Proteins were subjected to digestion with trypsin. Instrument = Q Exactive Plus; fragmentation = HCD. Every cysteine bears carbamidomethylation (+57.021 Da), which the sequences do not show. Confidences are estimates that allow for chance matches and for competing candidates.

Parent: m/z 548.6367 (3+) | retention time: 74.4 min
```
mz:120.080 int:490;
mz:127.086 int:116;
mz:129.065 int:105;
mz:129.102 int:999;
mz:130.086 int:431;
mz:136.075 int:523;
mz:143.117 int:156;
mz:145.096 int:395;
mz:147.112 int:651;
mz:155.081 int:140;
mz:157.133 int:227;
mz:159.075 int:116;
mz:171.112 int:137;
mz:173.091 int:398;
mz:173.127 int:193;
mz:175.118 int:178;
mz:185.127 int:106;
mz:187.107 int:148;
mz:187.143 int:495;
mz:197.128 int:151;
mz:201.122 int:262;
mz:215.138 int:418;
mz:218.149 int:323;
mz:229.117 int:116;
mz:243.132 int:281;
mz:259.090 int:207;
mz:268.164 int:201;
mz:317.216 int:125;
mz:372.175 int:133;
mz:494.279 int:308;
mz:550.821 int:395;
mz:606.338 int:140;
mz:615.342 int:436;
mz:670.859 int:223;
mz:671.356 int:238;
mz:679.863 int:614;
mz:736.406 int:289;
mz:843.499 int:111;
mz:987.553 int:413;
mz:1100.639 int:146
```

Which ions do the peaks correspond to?
| m/z | ion |
|---|---|
| 147.112 | y1 +K |
| 218.149 | y2 +A |
| 317.216 | y3 +V |
| 843.499 | y8 |
| 987.553 | y10 +GS |
| 494.279 | y10²⁺ |
| 1100.639 | y11 +L |
| 550.821 | y11²⁺ |
| 615.342 | y12²⁺ +E |
| 679.863 | y13²⁺ +E |
| 736.406 | y14²⁺ +I |
| 173.091 | b2 +AT |
| 129.102 | y1-H2O |
| 130.086 | y1-NH3 |
| 201.122 | y2-NH3 |
| 606.338 | y12-H2O²⁺ |
| 670.859 | y13-H2O²⁺ |
| 671.356 | y13-NH3²⁺ |
| 155.081 | b2-H2O |
| 268.164 | b3-H2O |
| 145.096 | a2 |
| 143.117 | internal LG-CO |
| 159.075 | internal SA |
| 171.112 | internal LG |
| 187.143 | internal TI-CO |
| 197.128 | internal TI-H2O |
| 215.138 | internal TI |
| 229.117 | internal VE |
| 243.132 | internal IE |
| 259.090 | internal EE |
| 372.175 | internal IEE |

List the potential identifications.
1) ATIEELGSAARVEVAK (99%)

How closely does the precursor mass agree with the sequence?
By calculation the m/z is 548.6369, which means an error of -0.4 ppm.

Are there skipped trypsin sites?
Yes: after R11 (1 in all).

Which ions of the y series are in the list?
y1, y2, y3, y8, y10, y11, y12, y13 and y14.

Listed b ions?
b2.